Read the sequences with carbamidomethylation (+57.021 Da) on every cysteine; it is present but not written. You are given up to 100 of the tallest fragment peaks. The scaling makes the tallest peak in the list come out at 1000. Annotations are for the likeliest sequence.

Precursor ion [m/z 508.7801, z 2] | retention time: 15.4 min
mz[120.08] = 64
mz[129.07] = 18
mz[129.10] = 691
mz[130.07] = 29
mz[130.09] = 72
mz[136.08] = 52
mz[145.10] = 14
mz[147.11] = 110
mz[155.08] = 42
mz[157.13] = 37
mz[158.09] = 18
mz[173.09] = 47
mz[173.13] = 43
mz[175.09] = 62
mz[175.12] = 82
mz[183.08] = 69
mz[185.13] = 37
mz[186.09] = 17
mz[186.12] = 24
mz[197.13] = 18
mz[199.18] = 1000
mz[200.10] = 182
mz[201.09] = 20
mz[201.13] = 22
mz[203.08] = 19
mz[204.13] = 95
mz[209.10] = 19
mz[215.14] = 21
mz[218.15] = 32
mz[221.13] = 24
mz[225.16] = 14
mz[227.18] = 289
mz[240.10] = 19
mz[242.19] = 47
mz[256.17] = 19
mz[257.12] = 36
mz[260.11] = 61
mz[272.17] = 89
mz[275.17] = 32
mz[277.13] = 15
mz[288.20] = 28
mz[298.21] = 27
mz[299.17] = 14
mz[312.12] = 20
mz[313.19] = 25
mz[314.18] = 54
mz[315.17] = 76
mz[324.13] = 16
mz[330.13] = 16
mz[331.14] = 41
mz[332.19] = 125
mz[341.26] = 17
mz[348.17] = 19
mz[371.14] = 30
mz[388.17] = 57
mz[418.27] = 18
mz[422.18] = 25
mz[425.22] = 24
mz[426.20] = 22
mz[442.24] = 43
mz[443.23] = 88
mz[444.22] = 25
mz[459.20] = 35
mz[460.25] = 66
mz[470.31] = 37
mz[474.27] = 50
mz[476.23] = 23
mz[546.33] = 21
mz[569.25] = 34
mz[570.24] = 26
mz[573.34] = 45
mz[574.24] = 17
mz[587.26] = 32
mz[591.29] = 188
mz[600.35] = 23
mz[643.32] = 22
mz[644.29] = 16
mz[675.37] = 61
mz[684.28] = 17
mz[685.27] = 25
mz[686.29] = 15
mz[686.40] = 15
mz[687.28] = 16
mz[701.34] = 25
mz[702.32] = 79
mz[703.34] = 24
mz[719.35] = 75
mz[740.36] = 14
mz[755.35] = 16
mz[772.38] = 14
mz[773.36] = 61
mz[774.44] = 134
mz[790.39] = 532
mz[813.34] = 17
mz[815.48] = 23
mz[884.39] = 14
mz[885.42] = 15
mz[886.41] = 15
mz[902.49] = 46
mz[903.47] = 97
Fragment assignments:
ion	m/z
a2+	199.18
y1-H2O+	129.10
y7+	790.39
b2+	227.18
y5+	591.29
internal AQ	200.10
y3+	332.19
y1+	147.11
y8+	903.47
y2+	204.13
y4-NH3+	443.23
y6-NH3+	702.32
y3-NH3+	315.17
y6+	719.35
y1-NH3+	130.09
y4+	460.25
internal QM	260.11
y7-NH3+	773.36
internal QMQ	388.17
y3-H2O+	314.18
y4-H2O+	442.24
internal AQM	331.14
internal IA-CO	157.13
internal IA	185.13
internal QQ	257.12
internal AQMQ	459.20
b3+	298.21
internal IAQ	313.19
y2-H2O+	186.12
internal QG-CO	158.09
internal QG	186.09
Best match: IIAQMQQGK (confidence 0.99)
Mods: none; Chemical formula: C43H77N13O13S; Calculated monoisotopic mass: 1015.5485 Da; Cleavages seen: 8 of 8; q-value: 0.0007; Order not fixed by the main ion series: none

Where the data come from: The digesting enzyme was trypsin. MS2 spectra: HCD, acquired on Q Exactive HF.